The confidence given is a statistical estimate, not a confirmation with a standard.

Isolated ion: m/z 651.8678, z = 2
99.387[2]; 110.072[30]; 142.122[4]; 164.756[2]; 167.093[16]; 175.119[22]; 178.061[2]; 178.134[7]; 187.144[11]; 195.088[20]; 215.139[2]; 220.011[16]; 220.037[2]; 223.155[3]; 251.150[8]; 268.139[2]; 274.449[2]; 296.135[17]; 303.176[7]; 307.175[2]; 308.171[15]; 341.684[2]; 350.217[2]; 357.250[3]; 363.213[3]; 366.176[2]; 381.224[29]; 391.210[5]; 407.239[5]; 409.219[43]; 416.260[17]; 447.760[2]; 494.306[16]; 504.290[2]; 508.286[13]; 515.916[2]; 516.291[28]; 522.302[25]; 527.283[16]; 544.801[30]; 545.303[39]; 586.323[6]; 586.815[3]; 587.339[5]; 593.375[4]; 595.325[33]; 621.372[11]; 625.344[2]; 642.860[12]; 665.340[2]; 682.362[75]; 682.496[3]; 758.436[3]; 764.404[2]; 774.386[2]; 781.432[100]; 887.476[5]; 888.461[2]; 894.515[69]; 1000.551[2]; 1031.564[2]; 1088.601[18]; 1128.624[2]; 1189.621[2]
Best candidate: ITGHLVHELQR (almost certain, 99%)
Mass error: +0.5 ppm | Explained intensity: 89% | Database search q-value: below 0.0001 | Source protein: HL08109p (Acaa, Q9VL70) | Position in protein: 363-373 | Species: Drosophila melanogaster
Peak assignments:
  175.119 y1
  303.176 y2
  416.260 y3
  545.303 y4
  682.362 y5
  341.684 y5^2
  781.432 y6
  894.515 y7
  447.760 y7^2
  1031.564 y8
  516.291 y8^2
  1088.601 y9
  544.801 y9^2
  595.325 y10^2
  215.139 b2
  409.219 b4
  522.302 b5
  621.372 b6
  758.436 b7
  887.476 b8
  1000.551 b9
  1128.624 b10
  665.340 y5-NH3
  764.404 y6-NH3
  586.323 y10-H2O^2
  586.815 y10-NH3^2
  391.210 b4-H2O
  504.290 b5-H2O
  187.144 a2
  381.224 a4
  494.306 a5
  593.375 a6
  642.860 precursor-H2O^2
  167.093 int(GH-CO)
  195.088 int(GH)
  223.155 int(HL-CO)
  251.150 int(HL)
  296.135 int(TGH)
  308.171 int(GHL)
  350.217 int(HLV)
  366.176 int(VHE)
  407.239 int(GHLV)
  110.072 immonium H

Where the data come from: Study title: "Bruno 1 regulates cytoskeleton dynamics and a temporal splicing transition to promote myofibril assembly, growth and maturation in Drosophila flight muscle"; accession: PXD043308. Sample organism: Drosophila melanogaster. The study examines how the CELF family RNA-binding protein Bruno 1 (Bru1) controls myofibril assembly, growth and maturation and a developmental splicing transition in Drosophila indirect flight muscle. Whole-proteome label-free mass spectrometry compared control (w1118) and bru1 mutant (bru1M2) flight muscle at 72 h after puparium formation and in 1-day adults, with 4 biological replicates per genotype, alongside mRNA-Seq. Sample details: material: flight muscle. Digestion: trypsin. The instrument was Q Exactive HF, and the fragmentation method was HCD.